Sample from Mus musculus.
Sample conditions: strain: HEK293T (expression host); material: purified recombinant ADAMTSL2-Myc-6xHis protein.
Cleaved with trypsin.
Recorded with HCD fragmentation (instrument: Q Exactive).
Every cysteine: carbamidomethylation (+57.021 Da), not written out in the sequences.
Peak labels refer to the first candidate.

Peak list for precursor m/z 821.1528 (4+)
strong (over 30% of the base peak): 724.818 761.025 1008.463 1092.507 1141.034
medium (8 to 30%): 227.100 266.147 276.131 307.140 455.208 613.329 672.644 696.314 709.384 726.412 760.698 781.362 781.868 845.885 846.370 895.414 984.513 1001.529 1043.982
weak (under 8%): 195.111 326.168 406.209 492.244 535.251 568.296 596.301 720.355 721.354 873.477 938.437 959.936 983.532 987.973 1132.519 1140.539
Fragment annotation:
  307.140 y_2
  406.209 y_3
  535.251 y_4
  696.314 y_12 2+
  724.818 y_13 2+
  781.362 y_14 2+
  845.885 y_15 2+
  895.414 y_16 2+
  959.936 y_17 2+
  1008.463 y_18 2+
  672.644 y_18 3+
  1043.982 y_19 2+
  1092.507 y_20 2+
  1141.034 y_21 2+
  761.025 y_21 3+
  613.329 b_6
  726.412 b_7
  873.477 b_8
  1001.529 b_9
  1132.519 y_21-NH3 2+
  596.301 b_6-NH3
  709.384 b_7-NH3
  983.532 b_9-H2O
  984.513 b_9-NH3
  195.111 internal-PP
  227.100 internal-PE
  266.147 internal-PPA
  276.131 internal-FQ
  326.168 internal-PEV
  455.208 internal-PEVE
  492.244 internal-PPAPE
  568.296 internal-PEVEL
  781.868 y_14 2+ isotope
Sequence: LGLNSQLFQPPAPEVELGPSRGQESN[+0.9840]EVCK (prob. 75%) / LGLNSQLFQPPAPEVELGPSRGQ[+0.9840]ESNEVCK (prob. 15%)
Source protein: ADAMTS-like protein 2 (Adamtsl2, Q7TSK7) | Residues: 386-415 | Neutral mass: 3280.582 Da